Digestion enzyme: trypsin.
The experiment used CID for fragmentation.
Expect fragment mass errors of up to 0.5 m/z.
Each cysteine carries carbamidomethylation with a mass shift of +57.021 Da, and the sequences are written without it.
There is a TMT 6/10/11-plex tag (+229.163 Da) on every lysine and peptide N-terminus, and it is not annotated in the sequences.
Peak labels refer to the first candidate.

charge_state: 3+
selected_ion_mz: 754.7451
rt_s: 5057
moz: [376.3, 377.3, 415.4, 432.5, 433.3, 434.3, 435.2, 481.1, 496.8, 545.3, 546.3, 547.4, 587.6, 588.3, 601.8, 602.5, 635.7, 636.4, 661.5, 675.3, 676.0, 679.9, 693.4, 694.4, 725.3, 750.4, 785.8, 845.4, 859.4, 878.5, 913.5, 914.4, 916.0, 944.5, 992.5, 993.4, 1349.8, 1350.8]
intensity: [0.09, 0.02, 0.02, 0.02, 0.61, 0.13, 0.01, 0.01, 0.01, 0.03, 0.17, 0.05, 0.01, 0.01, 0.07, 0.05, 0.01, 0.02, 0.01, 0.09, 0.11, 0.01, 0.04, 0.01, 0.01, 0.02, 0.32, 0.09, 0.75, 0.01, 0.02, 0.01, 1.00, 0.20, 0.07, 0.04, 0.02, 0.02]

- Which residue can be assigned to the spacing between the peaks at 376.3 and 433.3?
  Delta = 57.0; match: glycine (G) (residue mass 57.0).

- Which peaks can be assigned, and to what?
  376.3: y1
433.3: y2
546.3: y3
913.5: y6
878.5: b5
992.5: b6
545.3: b7²⁺
601.8: b8²⁺
1349.8: b9
675.3: b9²⁺
785.8: b11²⁺
859.4: b12²⁺
916.0: b13²⁺
415.4: y2-H2O
434.3: y2 M+1
547.4: y3 M+1
993.4: b6 M+1
1350.8: b9 M+1

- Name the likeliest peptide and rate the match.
  FNNCLNPLFYGFLGK [99%]

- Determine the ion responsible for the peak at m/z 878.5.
  What appears at m/z 878.5 is b5, namely the first 5 residues (FNNCL), charge 1+.

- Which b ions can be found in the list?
  b5, b6, b7, b8, b9, b11, b12 and b13.

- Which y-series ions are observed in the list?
  y1, y2, y3 and y6.